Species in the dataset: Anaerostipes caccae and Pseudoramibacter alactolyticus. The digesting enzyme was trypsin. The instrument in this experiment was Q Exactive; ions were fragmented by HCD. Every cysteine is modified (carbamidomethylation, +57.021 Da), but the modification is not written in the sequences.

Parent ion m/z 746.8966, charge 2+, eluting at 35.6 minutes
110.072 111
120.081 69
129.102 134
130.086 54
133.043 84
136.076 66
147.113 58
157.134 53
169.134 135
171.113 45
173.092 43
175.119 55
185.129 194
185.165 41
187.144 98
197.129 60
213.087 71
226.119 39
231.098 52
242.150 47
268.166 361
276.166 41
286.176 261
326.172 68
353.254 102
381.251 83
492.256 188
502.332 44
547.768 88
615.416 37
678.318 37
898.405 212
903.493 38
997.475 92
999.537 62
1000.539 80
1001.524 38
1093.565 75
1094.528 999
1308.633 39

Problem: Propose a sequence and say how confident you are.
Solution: IATIPVGYADGYPR (very strong, 99%)

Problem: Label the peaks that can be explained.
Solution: 136.076 = imm Y, 157.134 = a2, 169.134 = PV-CO internal, 173.092 = AT internal, 175.119 = y1, 185.129 = b2, 197.129 = PV internal, 268.166 = b3-H2O, 286.176 = b3, 381.251 = b4-H2O, 492.256 = y4, 547.768 = y10^2, 678.318 = y6, 898.405 = y8, 997.475 = y9, 1001.524 = b10, 1094.528 = y10

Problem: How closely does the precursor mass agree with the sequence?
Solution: Theoretical m/z = 746.8934, thus error = +4.3 ppm.